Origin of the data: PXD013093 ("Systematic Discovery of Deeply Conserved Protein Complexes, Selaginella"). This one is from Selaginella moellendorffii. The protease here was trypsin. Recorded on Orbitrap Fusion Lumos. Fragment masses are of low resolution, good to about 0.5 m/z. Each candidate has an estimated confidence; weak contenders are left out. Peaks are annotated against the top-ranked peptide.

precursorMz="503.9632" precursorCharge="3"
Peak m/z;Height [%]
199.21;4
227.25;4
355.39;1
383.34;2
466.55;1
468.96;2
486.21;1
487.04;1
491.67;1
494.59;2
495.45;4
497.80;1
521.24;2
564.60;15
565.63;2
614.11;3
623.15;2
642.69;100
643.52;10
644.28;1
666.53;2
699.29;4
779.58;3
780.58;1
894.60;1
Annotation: 564.60 is y11++ | 614.11 is y12++ | 642.69 is y13++ | 699.29 is y14++ | 227.25 is b2 | 666.53 is b7-H2O | 199.21 is a2
Call: IIGVSVDANGKPALR
Assignment confidence: 0.90
Other candidates: none found
Molecular formula: C66H116N20O20
Calculated monoisotopic mass: 1508.8675 Da
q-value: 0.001
Protein match: Glycine cleavage system P protein (SELMODRAFT_159459, D8SYG9)
Organism: Selaginella moellendorffii
Neutral mass: 1508.868 Da